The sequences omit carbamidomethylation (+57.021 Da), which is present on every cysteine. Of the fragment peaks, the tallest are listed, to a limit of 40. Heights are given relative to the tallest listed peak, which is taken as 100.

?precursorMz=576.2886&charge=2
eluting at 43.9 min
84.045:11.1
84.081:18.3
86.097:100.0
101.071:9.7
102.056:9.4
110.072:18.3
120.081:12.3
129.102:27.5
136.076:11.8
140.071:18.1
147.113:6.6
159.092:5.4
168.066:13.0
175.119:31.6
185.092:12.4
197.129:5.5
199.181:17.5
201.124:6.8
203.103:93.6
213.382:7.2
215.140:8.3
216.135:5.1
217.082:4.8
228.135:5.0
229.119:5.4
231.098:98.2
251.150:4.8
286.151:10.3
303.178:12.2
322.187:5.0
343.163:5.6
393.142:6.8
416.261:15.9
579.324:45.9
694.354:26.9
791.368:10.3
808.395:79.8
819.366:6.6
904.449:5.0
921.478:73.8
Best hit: TEINDYIQR
Estimated probability: 99%
Other contenders: none
Modifications: none
Theoretical neutral mass: 1150.5619 Da
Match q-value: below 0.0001
Protein: Glycerol-3-phosphate dehydrogenase (DPMN_189351, A0A9D4DUQ8)
Residues: 622-630
Ion assignments:
- E-18 immonium, 84.045
- L/I immonium, 86.097
- Q immonium, 101.071
- E immonium, 102.056
- Y immonium, 136.076
- y(1), 175.119
- a(2), 203.103
- int. IN, 228.135
- b(2), 231.098
- y(2)-17, 286.151
- y(2), 303.178
- int. IND, 343.163
- int. NDY, 393.142
- y(3), 416.261
- y(4), 579.324
- y(5), 694.354
- y(6)-17, 791.368
- y(6), 808.395
- y(7)-17, 904.449
- y(7), 921.478

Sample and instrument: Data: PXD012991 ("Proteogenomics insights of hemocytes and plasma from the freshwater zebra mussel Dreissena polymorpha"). Sample from Dreissena polymorpha. The proteins underwent trypsin digestion. These spectra were measured on Q Exactive.